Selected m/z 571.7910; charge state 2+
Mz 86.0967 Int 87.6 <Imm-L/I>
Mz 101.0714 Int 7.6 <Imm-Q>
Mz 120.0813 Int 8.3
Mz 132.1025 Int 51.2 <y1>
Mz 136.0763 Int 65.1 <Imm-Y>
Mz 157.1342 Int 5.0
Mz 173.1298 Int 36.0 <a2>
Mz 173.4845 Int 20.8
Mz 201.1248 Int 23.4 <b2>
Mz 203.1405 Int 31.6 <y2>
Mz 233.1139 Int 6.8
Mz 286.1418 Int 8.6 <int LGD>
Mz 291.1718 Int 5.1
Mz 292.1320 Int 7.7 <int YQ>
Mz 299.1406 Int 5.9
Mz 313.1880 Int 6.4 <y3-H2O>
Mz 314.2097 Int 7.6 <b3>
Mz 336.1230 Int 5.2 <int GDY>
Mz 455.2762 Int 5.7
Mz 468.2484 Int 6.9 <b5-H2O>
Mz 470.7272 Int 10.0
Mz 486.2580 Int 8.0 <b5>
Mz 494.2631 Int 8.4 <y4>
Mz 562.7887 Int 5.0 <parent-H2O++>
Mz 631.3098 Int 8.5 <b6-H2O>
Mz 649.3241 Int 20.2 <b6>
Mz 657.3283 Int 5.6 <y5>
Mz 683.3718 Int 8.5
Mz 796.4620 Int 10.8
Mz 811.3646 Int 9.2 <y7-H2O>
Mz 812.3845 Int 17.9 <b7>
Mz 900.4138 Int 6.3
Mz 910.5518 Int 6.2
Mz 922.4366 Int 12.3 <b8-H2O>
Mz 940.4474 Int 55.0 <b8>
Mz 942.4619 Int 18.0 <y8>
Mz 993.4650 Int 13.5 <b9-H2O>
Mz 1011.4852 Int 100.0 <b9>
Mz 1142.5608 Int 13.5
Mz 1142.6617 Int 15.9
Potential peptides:
1. SLLGDYYQAI [confident]
Calculated mass: 1141.5655 Da
Precursor error: +1.7 ppm
From protein: Eukaryotic translation initiation factor 3 subunit L (EIF3L, Q9Y262)
Protein positions: 282-291
Protein's organism: Homo sapiens
Stretches of unproven order: S1-L2, G4-D5

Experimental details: The sample comes from Homo sapiens. Sample details: run type: fraction series; strain: SK-N-MC expressing HLA-A*02:01; material: cells; health: Ewing sarcoma; treatment: untreated; extract: HLA class I peptides (bb7.2 immunoprecipitation); fraction: 10. The samples were not digested with a protease. Acquired on Orbitrap Fusion.